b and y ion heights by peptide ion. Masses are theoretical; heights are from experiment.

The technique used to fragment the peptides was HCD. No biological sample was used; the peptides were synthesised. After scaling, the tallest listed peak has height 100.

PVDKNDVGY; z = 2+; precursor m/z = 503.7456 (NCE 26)
182.081	46	y1
197.128	37	b2
239.103	77	y2
312.155	8	b3
335.164	18	b6++
338.171	6	y3
384.698	35	b7++
413.209	17	b8++
440.250	7	b4
453.198	1	y4
455.219	1	y8++
554.293	4	b5
567.241	2	y5
669.320	20	b6
695.336	7	y6
768.389	60	b7
810.363	100	y7
825.410	29	b8
909.431	41	y8

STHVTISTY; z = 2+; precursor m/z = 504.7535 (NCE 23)
182.081	100	y1
189.087	11	b2
283.129	49	y2
326.146	5	b3
363.693	2	b7++
370.161	9	y3
414.217	4	b8++
425.214	17	b4
526.262	14	b5
639.346	32	b6
726.378	34	b7
827.426	25	b8

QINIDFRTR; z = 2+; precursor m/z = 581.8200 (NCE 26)
175.119	12	y1
242.150	16	b2
276.167	7	y2
290.172	32	y4++
356.193	12	b3
404.227	2	y6++
461.249	12	y7++
469.277	5	b4
517.791	8	y8++
579.336	100	y4
584.304	33	b5
694.363	10	y5
807.447	5	y6
887.473	3	b7
921.490	21	y7
988.521	6	b8

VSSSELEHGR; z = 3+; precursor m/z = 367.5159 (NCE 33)
175.119	58	y1
185.103	7	y3++
187.108	15	b2
232.140	42	y2
306.167	28	y5++
369.199	100	y3
370.688	9	y6++
414.204	42	y7++
457.720	24	y8++
498.242	98	y4
501.236	12	y9++
611.326	97	y5
740.369	56	y6
827.401	67	y7
914.433	7	y8

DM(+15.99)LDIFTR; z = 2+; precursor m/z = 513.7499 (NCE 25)
175.119	4	y1
263.070	72	b2
276.167	9	y2
376.154	12	b3
382.719	1	y6++
423.235	31	y3
456.236	6	y7++
491.181	15	b4
536.319	28	y4
604.265	4	b5
651.346	71	y5
751.333	1	b6
764.430	100	y6
852.381	1	b7

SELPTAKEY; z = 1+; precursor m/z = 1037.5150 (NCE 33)
217.082	38	b2
311.124	5	y2
330.166	27	b3
427.219	6	b4
439.219	50	y3
510.256	34	y4
528.266	7	b5
599.304	20	b6
611.304	5	y5
708.356	100	y6
727.398	5	b7
821.440	24	y7
856.441	44	b8

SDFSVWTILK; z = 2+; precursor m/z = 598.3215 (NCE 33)
147.113	25	y1
203.066	65	b2
260.197	33	y2
350.135	23	b3
373.281	19	y3
380.242	3	y6++
423.758	1	y7++
437.167	9	b4
474.329	37	y4
497.292	4	y8++
536.235	2	b5
660.408	99	y5
722.314	1	b6
759.476	60	y6
823.362	1	b7
846.508	100	y7
993.577	42	y8
1108.604	4	y9

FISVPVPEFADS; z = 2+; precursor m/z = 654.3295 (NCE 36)
106.050	43	y1
221.077	80	y2
261.160	100	b2
348.192	70	b3
439.182	27	y4
447.260	10	b4
643.381	13	b6
665.278	94	y6

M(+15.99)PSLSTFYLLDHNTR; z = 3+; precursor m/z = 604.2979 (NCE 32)
175.119	13	y1
245.095	32	b2
264.138	33	y4++
276.167	11	y2
321.651	11	y5++
332.127	5	b3
378.193	24	y6++
390.210	21	y3
434.735	23	y7++
516.267	31	y8++
527.268	80	y4
532.244	7	b5
589.801	28	y9++
633.291	11	b6
640.325	18	y10++
642.295	99	y5
683.841	46	y11++
711.342	5	b12++
740.383	19	y12++
755.379	100	y6
780.360	17	b7
783.899	25	y13++
832.426	19	y14++
868.464	65	y7
943.423	12	b8
1031.527	37	y8
1178.595	13	y9
1279.643	8	y10
1366.675	7	y11

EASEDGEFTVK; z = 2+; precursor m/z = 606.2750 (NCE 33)
147.113	55	y1
201.087	35	b2
246.181	25	y2
288.119	5	b3
347.229	29	y3
494.297	32	y4
506.235	3	y9++
623.340	10	y5
680.361	58	y6
795.388	100	y7
924.431	21	y8
1011.463	47	y9
1082.500	4	y10

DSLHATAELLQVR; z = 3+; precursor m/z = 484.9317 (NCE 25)
175.119	8	y1
201.627	2	y3++
203.066	2	b2
258.169	16	y4++
274.187	20	y2
313.151	2	b6++
314.711	10	y5++
348.669	4	b7++
379.232	1	y6++
402.246	97	y3
413.190	14	b8++
453.209	5	b4
469.733	6	b9++
515.330	100	y4
524.246	9	b5
526.275	2	b10++
569.322	1	y10++
625.294	13	b6
625.864	3	y11++
628.414	38	y5
669.380	1	y12++
696.331	17	b7
757.457	8	y6
825.374	79	b8
828.494	2	y7
929.541	1	y8
938.458	35	b9
1000.579	1	y9
1051.542	2	b10
1179.600	1	b11